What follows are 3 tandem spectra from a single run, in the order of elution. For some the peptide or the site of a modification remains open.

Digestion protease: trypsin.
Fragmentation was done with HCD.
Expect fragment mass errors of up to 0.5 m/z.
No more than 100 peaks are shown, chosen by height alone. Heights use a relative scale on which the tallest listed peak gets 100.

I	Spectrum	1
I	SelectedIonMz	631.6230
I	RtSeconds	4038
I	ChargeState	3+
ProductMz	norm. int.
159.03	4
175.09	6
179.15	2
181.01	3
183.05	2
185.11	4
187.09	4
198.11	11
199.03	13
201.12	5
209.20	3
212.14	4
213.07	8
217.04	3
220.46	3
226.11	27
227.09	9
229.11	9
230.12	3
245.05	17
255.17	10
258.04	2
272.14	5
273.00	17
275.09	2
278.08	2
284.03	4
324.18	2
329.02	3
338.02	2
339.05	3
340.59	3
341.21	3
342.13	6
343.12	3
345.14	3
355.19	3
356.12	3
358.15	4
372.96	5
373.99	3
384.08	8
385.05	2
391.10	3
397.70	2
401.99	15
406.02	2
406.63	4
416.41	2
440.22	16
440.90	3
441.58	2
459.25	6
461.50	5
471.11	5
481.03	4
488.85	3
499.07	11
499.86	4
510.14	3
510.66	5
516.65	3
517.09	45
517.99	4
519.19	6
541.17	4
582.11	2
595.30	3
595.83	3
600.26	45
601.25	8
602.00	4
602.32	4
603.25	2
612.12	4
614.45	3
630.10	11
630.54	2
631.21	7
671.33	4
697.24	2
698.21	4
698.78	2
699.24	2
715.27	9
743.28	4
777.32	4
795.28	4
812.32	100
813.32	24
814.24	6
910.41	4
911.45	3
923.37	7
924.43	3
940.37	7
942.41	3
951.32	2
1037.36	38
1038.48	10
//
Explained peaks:
mz,ion
175.09,y1+ +R
272.14,y2+ +P
440.22,y4+ +PA
600.26,y5+ +C[Carbamidomethyl]
715.27,y6+ +D
812.32,y7+ +P
940.37,y8+ +Q
1037.36,y9+ +P
519.19,y9++
273.00,b2+ +C[Pyro-carbamidomethyl]E
401.99,b3+ +E
517.09,b4+ +D
743.28,b6+ +LL
255.17,y2-NH3+
697.24,y6-H2O+
384.08,b3-H2O+
499.07,b4-H2O+
612.12,b5-H2O+
245.05,a2+
385.05,b3-H2O+ M+1
517.99,b4+ M+1
601.25,y5+ M+1
813.32,y7+ M+1
1038.48,y9+ M+1
Putative peptide: C[Pyro-carbamidomethyl]EEDLLLPQPDC[Carbamidomethyl]PAPR (confidence 0.75); another sequence or form (confidence 0.25)

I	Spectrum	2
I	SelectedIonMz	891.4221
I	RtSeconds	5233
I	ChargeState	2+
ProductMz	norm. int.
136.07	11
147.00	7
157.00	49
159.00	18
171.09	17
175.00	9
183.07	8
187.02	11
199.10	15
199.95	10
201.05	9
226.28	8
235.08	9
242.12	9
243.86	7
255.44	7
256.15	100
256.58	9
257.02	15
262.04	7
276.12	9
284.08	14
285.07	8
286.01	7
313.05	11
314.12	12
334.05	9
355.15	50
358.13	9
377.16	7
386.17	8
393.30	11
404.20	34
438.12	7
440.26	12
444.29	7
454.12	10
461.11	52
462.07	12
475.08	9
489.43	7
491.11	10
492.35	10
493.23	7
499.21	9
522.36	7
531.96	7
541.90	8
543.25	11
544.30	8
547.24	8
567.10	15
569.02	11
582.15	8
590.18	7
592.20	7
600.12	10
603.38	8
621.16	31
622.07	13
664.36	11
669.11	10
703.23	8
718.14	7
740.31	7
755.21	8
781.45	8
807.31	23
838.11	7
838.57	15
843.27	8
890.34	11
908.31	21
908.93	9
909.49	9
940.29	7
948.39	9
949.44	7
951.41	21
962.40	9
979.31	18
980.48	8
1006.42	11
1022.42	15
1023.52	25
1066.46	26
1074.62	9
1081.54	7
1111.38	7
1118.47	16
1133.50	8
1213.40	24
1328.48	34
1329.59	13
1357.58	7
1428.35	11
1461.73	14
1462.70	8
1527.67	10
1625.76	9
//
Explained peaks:
mz,ion
147.00,y1+ +K
404.20,y3+ +PC[Carbamidomethyl]
461.11,y4+ +G
621.16,y5+ +C[Carbamidomethyl]
807.31,y6+ +W
908.31,y7+ +T
979.31,y8+ +A
1066.46,y9+ +S
1213.40,y10+ +F
1328.48,y11+ +D
1625.76,y14+ +VVV
157.00,b1+ +[Carbamyl]-L
256.15,b2+ +V
355.15,b3+ +V
454.12,b4+ +V
386.17,y3-H2O+
1133.50,a10+
159.00,imm W
462.07,y4+ M+1
622.07,y5+ M+1
980.48,y8+ M+1
1329.59,y11+ M+1
Putative peptide: [Carbamyl]-LVVVDFSATWC[Carbamidomethyl]GPC[Carbamidomethyl]K (confidence 0.90)

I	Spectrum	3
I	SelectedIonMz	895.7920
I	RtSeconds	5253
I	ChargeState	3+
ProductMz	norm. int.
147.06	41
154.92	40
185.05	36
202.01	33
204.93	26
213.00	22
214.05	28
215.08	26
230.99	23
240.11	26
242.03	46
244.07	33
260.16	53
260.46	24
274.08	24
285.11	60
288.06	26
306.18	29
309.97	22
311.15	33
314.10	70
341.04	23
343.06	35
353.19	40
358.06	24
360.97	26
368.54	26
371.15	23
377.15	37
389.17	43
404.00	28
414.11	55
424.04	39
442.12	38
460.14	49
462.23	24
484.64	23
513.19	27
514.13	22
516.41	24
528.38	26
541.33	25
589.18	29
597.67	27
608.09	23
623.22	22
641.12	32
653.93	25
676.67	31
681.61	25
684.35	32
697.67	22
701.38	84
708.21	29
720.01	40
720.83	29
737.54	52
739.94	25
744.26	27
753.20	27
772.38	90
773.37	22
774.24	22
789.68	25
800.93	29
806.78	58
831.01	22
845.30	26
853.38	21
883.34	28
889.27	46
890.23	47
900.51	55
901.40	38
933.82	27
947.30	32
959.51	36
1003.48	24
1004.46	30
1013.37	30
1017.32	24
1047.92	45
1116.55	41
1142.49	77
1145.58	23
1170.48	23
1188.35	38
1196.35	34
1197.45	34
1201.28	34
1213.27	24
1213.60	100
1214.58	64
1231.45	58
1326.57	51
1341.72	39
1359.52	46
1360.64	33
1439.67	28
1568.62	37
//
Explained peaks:
mz,ion
147.06,y1+ +K
260.16,y2+ +L
389.17,y3+ +E
460.14,y4+ +A
701.38,y6+ +QI
772.38,y7+ +A
900.51,y8+ +Q
1142.49,y10+ +EL
1213.60,y11+ +A
1326.57,y12+ +I
1201.28,y22++
285.11,b2+ +[Carbamyl]-KL
414.11,b3+ +E
889.27,b8+
1116.55,b10+ +LN
1231.45,b11+ +D
1359.52,b12+ +Q
371.15,y3-H2O+
883.34,y8-NH3+
773.37,y7+ M+1
901.40,y8+ M+1
1214.58,y11+ M+1
1360.64,b12+ M+1
Putative peptide: [Carbamyl]-KLEGDSTDLNDQIAELQAQIAELK (confidence 0.75); another sequence or form (confidence 0.25)